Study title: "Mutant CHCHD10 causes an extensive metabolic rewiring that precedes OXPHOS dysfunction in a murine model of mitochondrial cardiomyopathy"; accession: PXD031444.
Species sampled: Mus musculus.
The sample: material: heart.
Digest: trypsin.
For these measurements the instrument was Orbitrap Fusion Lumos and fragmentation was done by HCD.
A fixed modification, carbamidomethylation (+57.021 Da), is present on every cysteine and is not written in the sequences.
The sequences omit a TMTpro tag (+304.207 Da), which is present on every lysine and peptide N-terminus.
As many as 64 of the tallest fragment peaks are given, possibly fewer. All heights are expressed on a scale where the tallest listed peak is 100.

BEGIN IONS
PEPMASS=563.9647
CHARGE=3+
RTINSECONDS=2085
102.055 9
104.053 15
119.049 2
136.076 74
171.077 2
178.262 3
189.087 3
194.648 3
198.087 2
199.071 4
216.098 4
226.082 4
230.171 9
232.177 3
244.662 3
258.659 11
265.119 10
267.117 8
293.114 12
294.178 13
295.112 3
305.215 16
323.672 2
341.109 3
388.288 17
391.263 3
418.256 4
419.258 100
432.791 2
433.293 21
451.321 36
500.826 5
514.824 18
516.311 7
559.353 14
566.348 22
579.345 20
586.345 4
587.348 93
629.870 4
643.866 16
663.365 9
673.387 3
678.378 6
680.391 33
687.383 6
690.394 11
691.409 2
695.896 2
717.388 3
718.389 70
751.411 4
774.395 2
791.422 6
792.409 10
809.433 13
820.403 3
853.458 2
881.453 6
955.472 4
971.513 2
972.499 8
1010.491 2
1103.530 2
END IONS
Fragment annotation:
451.321  y1
566.348  y2
680.391  y3
809.433  y4
972.499  y5
1103.530  y6
419.258  b1
516.311  b2
587.348  b3
718.389  b4
881.453  b5
1010.491  b6
663.365  y3-17
791.422  y4-18
792.409  y4-17
955.472  y5-17
391.263  a1
559.353  a3
690.394  a4
853.458  a5
265.119  int. YE-28
267.117  int. MY-28
293.114  int. YE
295.112  int. MY
102.055  imm. E
104.053  imm. M
136.076  imm. Y
305.215  tag ion
Peptide candidates:
- NPAMYENDK - 99%
PTMs: only the fixed ones
Chemical formula: C61[13C]14H118N14[15N]4O23S
Precursor error: +2.0 ppm
Bond coverage: 8 of 8
Neutral mass: 1688.872 Da
Stretches of unproven order: none